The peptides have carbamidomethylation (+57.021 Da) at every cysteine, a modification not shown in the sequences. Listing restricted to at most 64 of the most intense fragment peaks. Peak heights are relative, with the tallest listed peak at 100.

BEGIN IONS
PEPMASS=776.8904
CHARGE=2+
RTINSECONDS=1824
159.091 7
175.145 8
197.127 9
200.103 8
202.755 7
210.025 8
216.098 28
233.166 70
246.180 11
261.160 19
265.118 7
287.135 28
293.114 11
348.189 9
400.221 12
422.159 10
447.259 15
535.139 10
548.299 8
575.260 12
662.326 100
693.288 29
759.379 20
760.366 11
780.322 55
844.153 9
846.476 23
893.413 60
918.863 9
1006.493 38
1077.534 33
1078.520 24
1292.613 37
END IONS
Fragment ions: 246.180 [y2 +VK] | 693.288 [y6] | 780.322 [y7 +S] | 893.413 [y8 +L] | 1006.493 [y9 +L] | 1292.613 [y12 +SQA] | 261.160 [b2 +FI] | 348.189 [b3 +S] | 1077.534 [b10] | 233.166 [a2] | 200.103 [internal-QA] | 216.098 [internal-SQ] | 287.135 [internal-SQA] | 400.221 [internal-ISQA]
Ranked matches:
- FISQALLSGCDDVK - 99%
Mass error: +3.8 ppm
Cleavages seen: 8 of 13
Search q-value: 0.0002
Precursor neutral mass: 1551.766 Da
Order not fixed by the main ion series: F1-I2, Q4-A5, G9-C10, V13-K14

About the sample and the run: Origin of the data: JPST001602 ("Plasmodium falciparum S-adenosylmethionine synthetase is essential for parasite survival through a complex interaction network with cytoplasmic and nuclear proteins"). The sample: organism: Plasmodium falciparum; strain: NF54; extract: streptavidin pull-down of biotinylated proteins; method: nanoLC-MS/MS Orbitrap Exploris 480 DDA positive mode. Protease for the digest: trypsin. Precursors were fragmented using HCD.